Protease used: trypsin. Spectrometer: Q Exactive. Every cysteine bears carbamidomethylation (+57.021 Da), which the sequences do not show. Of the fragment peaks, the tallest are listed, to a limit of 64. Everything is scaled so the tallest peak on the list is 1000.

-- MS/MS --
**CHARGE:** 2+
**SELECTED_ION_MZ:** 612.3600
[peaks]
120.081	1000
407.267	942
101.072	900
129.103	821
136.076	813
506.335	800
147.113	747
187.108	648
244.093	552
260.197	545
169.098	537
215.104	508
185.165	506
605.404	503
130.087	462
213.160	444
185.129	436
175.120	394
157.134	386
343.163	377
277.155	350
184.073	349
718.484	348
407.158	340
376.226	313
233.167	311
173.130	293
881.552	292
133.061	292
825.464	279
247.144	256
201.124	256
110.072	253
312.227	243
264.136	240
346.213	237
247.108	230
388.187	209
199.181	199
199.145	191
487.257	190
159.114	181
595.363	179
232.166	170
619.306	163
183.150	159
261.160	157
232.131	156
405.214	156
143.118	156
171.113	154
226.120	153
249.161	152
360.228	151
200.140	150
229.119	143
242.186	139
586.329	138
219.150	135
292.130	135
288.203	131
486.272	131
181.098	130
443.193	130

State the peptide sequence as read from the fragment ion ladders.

Taking the precursor at m/z 612.3600 with its charge of 2+, we get a neutral mass of 1222.705 Da.

y-ion ladder, read starting at the C-terminus, from H2O plus a proton (19.018):
y1 147.113: +128.095 = K
y2 260.197: +113.084 = L/I
y3 407.267: +147.070 = F
y4 506.335: +99.068 = V
y5 605.404: +99.069 = V
y6 718.484: +113.080 = L/I
y7 881.552: +163.068 = Y
From the final y ion to the full peptide (MH+): 342.16 = possibly R + W (order not shown)

b ions in order from the N-terminus, measured from a proton (1.007):
b2 215.104: +214.097 = possibly D + V (order not shown)
b3 343.163: +128.059 = Q
b5 619.306: +276.143 = possibly L/I + Y (order not shown)

What the steps support is <214.097>QYLVVFLK; they leave the rest open. Leu and Ile weigh the same, so both are written L.

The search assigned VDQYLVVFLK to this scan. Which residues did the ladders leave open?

Gap 214.097 -> VD (214.095)
Whole peptide: calculated 1222.696 Da, measured 1222.705.

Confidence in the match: 0.90
Interpreted peaks:
imm(Q)	101.07
imm(F)	120.08
y1-H2O	129.10
y1-NH3	130.09
imm(Y)	136.08
y1	147.11
a2	187.11
b2	215.10
y2-H2O	242.19
y2	260.20
LVV internal	312.23
b3	343.16
VVF internal	346.21
VFL internal	360.23
YLV internal	376.23
QYL internal	405.21
DQY internal	407.16
y3	407.27
y4	506.34
y5	605.40
b5	619.31
y6	718.48
y7	881.55